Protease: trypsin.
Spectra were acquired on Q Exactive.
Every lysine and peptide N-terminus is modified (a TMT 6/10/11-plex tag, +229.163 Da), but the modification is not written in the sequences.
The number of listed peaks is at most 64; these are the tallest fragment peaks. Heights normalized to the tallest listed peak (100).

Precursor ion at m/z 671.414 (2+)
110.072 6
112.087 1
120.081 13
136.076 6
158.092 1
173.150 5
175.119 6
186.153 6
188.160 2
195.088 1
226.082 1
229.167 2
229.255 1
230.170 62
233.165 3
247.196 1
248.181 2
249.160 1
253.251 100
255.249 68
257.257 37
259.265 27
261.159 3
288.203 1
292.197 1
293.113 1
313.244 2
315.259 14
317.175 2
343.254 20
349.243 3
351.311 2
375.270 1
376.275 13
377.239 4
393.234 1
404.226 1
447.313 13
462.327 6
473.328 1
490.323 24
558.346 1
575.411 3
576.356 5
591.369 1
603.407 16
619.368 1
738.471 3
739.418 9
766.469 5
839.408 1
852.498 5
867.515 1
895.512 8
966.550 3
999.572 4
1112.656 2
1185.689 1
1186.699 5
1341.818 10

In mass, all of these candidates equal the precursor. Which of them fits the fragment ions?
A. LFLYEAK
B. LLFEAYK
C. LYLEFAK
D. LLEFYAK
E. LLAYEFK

A = LFLYEAK. Matched ions (b and y): 12 for A, 6 for B, 6 for C, 6 for D and 4 for E.

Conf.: 99%
What each peak is:
m/z 376.275: y1
m/z 447.313: y2
m/z 576.356: y3
m/z 739.418: y4
m/z 852.498: y5
m/z 999.572: y6
m/z 343.254: b1
m/z 490.323: b2
m/z 603.407: b3
m/z 766.469: b4
m/z 895.512: b5
m/z 966.550: b6
m/z 558.346: y3-H2O
m/z 315.259: a1
m/z 462.327: a2
m/z 575.411: a3
m/z 738.471: a4
m/z 867.515: a5
m/z 1341.818: parent
m/z 120.081: imm(F)
m/z 136.076: imm(Y)
m/z 230.170: cleaved tag